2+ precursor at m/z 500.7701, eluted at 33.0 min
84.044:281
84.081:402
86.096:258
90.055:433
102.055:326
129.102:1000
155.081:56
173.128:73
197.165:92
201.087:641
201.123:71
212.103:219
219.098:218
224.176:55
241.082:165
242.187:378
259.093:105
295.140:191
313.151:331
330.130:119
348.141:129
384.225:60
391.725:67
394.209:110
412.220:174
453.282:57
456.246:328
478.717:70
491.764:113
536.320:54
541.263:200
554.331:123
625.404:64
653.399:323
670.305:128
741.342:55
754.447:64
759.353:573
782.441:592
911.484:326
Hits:
1. KIPNTVEEA (99%)
PTMs: none
Calculated mass: 999.5237 Da
Precursor mass error: +2.0 ppm
Matched intensity: 85%
From protein: Cleavage stimulation factor subunit 3 (CSTF3, Q12996)
Species: Homo sapiens
Stretches of unproven order: K1-I2, P3-N4
What each peak is: 84.044 Imm-E-H2O, 84.081 Imm-K-NH3, 86.096 Imm-L/I, 90.055 y1, 102.055 Imm-E, 173.128 internal TV-CO, 201.087 y2-H2O, 201.123 internal TV, 212.103 internal PN, 219.098 y2, 224.176 b2-H2O, 241.082 internal EE-H2O, 242.187 b2, 259.093 internal EE, 295.140 internal PNT-H2O, 313.151 internal PNT, 330.130 y3-H2O, 348.141 y3, 391.725 b7 2+, 412.220 internal PNTV, 453.282 b4, 456.246 b8 2+, 491.764 precursor-H2O 2+, 536.320 b5-H2O, 541.263 internal PNTVE, 554.331 b5, 625.404 a6, 653.399 b6, 670.305 internal PNTVEE, 741.342 y7-H2O, 754.447 a7, 759.353 y7, 782.441 b7, 911.484 b8

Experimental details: Origin (species): Homo sapiens. Sample conditions: run type: fraction series; strain: SK-N-MC expressing HLA-A*02:01; material: cells; health: Ewing sarcoma; treatment: interferon gamma; dose: 100 IU/mL; time: 24 h; extract: HLA class I peptides (bb7.2 immunoprecipitation); fraction: 1. A protease was not used on the sample before the peptides were measured. The instrument in this experiment was Orbitrap Fusion; ions were fragmented by HCD.